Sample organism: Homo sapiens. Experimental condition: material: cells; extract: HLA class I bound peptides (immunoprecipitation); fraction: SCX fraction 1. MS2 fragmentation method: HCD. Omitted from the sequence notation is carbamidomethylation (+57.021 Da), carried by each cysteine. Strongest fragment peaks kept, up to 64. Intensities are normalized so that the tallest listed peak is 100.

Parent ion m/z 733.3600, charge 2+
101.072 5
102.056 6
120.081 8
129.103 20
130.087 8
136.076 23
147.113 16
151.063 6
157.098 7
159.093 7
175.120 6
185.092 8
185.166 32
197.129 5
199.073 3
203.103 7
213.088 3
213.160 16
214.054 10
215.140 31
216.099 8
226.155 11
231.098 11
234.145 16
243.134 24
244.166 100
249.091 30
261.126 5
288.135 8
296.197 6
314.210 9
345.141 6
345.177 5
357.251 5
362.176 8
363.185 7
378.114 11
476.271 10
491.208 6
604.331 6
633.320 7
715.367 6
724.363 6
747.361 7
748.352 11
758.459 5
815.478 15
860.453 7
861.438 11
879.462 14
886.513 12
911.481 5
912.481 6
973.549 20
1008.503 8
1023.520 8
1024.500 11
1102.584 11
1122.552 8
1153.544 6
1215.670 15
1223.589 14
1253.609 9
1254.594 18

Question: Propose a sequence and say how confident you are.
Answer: LETNEFQQLQ[+0.9840]SK, high, 99%

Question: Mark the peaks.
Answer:
- a2, 215.140
- b2, 243.134
- y1-H2O, 129.103
- y1, 147.113
- y2, 234.145
- y7, 879.462
- y10, 1223.589
- y7-H2O, 861.438
- y4, 476.271
- y1-NH3, 130.087
- y8, 1008.503
- imm. F, 120.081
- y9, 1122.552
- y3, 363.185
- int. ETN, 345.141
- imm. E, 102.056
- y6-NH3, 715.367
- precursor-H2O^2+, 724.363
- y5, 604.331
- y3-H2O, 345.177
- imm. Q, 101.072

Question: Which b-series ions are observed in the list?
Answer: b2.

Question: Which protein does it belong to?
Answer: Inhibitor of nuclear factor kappa-B kinase-interacting protein (IKBIP, Q70UQ0), residues 81 to 92.